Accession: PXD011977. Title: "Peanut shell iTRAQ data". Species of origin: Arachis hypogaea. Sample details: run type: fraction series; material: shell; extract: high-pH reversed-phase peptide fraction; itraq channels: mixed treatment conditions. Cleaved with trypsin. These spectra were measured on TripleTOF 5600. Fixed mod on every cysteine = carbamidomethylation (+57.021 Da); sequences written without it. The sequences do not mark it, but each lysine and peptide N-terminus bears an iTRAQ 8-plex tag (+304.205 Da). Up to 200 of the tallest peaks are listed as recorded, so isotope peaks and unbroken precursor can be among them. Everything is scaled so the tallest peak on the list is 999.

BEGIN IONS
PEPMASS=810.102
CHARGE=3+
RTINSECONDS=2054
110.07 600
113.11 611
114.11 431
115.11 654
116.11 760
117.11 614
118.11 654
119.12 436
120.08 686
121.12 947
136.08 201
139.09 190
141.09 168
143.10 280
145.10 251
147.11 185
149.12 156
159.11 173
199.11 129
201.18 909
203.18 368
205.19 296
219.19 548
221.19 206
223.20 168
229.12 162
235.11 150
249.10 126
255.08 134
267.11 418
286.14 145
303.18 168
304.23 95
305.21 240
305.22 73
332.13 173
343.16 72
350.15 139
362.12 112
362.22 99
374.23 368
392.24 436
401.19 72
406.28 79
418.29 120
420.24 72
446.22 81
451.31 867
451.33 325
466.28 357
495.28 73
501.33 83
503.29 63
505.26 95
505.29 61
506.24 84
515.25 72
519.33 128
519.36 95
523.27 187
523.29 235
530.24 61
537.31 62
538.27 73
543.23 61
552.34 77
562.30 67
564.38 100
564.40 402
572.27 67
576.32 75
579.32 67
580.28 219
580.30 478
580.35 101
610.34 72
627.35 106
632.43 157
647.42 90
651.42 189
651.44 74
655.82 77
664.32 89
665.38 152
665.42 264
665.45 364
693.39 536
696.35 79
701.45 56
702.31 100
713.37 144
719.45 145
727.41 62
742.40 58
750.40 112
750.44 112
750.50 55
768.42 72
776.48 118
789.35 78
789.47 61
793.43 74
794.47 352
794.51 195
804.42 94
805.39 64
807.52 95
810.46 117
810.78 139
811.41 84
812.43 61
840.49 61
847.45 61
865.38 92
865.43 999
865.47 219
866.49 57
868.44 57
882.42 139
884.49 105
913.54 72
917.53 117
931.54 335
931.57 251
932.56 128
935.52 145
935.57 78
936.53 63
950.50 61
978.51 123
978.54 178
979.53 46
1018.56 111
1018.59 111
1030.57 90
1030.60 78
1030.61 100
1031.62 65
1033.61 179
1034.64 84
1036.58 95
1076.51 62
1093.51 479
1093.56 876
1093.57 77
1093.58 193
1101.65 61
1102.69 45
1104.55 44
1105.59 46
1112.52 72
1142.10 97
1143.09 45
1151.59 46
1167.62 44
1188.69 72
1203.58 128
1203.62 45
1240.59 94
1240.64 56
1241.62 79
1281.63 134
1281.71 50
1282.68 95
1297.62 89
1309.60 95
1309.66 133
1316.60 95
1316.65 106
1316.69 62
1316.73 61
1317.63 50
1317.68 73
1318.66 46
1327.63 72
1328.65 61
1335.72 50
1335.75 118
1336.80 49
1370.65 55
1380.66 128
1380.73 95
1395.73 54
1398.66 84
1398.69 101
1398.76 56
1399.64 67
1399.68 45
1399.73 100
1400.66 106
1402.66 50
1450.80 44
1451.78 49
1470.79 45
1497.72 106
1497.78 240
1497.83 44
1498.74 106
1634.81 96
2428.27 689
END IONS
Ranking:
1. SMGLGDLDFSAVHETLK (prob. 0.99)
Modifications: only the fixed ones
Elemental formula: C93[13C]14H174N26[15N]2O33S
Monoisotopic mass: 2427.2929 Da
Intensity explained: 43%
Cleavages seen: 16 of 16
Precursor neutral mass: 2427.284 Da
Residues the ladder does not order: none
Peaks accounted for: imm(H) at 110.07, reporter at 113.11, reporter at 114.11, reporter at 115.11, reporter at 116.11, reporter at 117.11, reporter at 118.11, reporter at 119.12, reporter at 121.12, int. GLGD at 343.16, b1 at 392.24, y1 at 451.31, y5++ at 466.28, a2 at 495.28, b2-H2O at 505.26, b2 at 523.29, b3-H2O at 562.30, y2 at 564.40, b3 at 580.30, y3 at 665.45, b4 at 693.39, b5 at 750.40, y4-H2O at 776.48, y4 at 794.47, precursor-NH3+++ at 804.42, b6 at 865.43, b14++ at 882.42, y5-H2O at 913.54, y5 at 931.54, b7 at 978.51, y6 at 1030.61, b8 at 1093.56, y7 at 1101.65, y8 at 1188.69, b9 at 1240.59, b10-H2O at 1309.66, b10 at 1327.63, y9 at 1335.75, b11-H2O at 1380.66, b11 at 1398.69, y10 at 1450.80, b12 at 1497.78, b13 at 1634.81, precursor at 2428.27
Probably mixed in: TILSSETMNIPEGVSIK [z=3] - b3 at 632.43, y4 at 750.50, y5 at 807.52, b6 at 935.52, y7 at 1033.61, b7 at 1036.58, b8 at 1167.62